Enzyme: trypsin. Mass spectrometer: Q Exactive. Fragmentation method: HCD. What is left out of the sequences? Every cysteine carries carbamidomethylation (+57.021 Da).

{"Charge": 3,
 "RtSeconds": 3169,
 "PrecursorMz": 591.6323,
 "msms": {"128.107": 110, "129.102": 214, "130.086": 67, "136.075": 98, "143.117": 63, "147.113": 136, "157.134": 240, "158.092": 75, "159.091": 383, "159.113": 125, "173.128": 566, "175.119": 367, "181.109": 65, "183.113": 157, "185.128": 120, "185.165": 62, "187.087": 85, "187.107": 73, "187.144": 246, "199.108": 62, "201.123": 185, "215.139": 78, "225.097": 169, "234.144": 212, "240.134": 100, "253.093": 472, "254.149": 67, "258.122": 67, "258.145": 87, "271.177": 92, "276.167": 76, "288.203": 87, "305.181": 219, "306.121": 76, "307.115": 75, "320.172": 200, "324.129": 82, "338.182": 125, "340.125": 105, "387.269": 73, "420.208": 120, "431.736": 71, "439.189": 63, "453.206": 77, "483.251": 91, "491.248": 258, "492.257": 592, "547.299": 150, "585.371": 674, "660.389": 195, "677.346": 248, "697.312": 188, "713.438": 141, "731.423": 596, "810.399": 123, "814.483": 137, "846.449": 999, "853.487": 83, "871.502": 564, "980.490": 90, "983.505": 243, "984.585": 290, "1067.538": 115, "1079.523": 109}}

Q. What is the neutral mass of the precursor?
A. Take the m/z, subtract 1.00728, multiply what remains by 3, and you get 1771.875 Da.

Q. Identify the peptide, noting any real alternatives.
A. LAWVSHDSTVSVADASK, near certain

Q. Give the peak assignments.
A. y1-H2O 129.10 | y1-NH3 130.09 | y1 147.11 | a2 157.13 | imm W 159.09 | b2 185.13 | y2 234.14 | y3 305.18 | y4 420.21 | y5 491.25 | y7 677.35 | y11 1079.52
Looks chimeric with: ISGLIYEETR, charge 2, m/z 590.81; its peaks: y1 175.12 | b2 201.12 | b3 258.15 | y2 276.17 | y5 697.31 | y6 810.40 | y9 1067.54